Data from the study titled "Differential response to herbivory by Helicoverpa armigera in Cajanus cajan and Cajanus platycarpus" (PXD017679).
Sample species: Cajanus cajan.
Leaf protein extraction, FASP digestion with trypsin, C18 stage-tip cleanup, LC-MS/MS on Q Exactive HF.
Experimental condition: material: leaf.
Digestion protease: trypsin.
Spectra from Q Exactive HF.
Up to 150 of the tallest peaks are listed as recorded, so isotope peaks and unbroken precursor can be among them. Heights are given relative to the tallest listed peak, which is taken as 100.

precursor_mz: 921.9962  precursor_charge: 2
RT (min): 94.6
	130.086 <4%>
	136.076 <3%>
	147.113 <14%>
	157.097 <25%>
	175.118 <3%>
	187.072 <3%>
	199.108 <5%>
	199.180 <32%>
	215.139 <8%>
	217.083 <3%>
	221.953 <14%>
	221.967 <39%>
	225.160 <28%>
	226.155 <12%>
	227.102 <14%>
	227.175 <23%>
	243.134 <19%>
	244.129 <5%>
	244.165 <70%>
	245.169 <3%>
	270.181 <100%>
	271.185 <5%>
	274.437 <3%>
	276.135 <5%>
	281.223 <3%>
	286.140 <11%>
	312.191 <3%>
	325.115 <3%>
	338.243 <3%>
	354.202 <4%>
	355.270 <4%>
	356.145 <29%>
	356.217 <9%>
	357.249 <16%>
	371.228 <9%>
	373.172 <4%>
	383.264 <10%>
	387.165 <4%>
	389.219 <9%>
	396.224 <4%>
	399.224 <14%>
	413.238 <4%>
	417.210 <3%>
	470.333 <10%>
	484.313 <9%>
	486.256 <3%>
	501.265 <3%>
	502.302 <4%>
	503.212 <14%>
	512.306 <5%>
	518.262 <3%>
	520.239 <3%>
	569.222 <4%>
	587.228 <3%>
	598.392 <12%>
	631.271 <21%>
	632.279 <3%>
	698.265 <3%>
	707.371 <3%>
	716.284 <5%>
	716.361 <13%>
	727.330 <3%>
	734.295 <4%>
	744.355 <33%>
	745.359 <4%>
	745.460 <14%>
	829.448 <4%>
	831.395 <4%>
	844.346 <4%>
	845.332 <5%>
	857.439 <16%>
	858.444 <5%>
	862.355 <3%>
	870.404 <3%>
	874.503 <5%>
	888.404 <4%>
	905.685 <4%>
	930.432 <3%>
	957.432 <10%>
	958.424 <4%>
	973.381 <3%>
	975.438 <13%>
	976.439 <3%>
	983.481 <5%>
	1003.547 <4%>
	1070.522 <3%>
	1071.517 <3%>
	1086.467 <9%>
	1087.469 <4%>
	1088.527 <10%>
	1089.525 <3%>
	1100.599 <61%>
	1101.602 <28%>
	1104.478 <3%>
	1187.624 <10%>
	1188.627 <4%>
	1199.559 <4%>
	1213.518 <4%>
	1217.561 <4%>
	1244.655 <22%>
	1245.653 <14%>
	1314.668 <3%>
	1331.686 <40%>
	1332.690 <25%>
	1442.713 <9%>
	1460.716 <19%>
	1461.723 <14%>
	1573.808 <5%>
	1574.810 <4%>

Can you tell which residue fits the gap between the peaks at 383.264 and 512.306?
They sit 129.042 apart, and that matches glutamate (E) (residue mass 129.043).

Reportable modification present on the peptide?
None.

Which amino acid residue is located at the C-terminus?
Lysine [K].

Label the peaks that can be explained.
147.11 -> y1; 244.17 -> y2; 357.25 -> y3; 470.33 -> y4; 598.39 -> y5; 745.46 -> y6; 874.50 -> y7; 1003.55 -> y8; 1100.60 -> y9; 1187.62 -> y10; 1244.66 -> y11; 1331.69 -> y12; 1460.72 -> y13; 1573.81 -> y14; 157.10 -> b2; 270.18 -> b3; 383.26 -> b4; 512.31 -> b5; 130.09 -> y1-NH3; 226.16 -> y2-H2O; 1314.67 -> y12-NH3; 1442.71 -> y13-H2O; 355.27 -> a4; 484.31 -> a5; 199.11 -> int PE-CO; 199.18 -> int LL-CO; 215.14 -> int LE-CO; 217.08 -> int ES; 227.10 -> int PE; 227.18 -> int LL; 243.13 -> int LE; 276.14 -> int FQ; 356.15 -> int PEE; 356.22 -> int LLE; 389.22 -> int FQL; 502.30 -> int FQLL; 503.21 -> int PEEF; 518.26 -> int EFQL; 631.27 -> int PEEFQ; 744.36 -> int PEEFQL; 245.17 -> y2+i; 271.19 -> b3+i; 632.28 -> int PEEFQ+i; 745.36 -> int PEEFQL+i; 1101.60 -> y9+i; 1188.63 -> y10+i; 1245.65 -> y11+i; 1332.69 -> y12+i; 1461.72 -> y13+i; 1574.81 -> y14+i

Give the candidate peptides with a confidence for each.
GVLLESGSPEEFQLLPK, 99%

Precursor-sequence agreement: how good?
The m/z calculates to 921.9960, so the error is +0.2 ppm.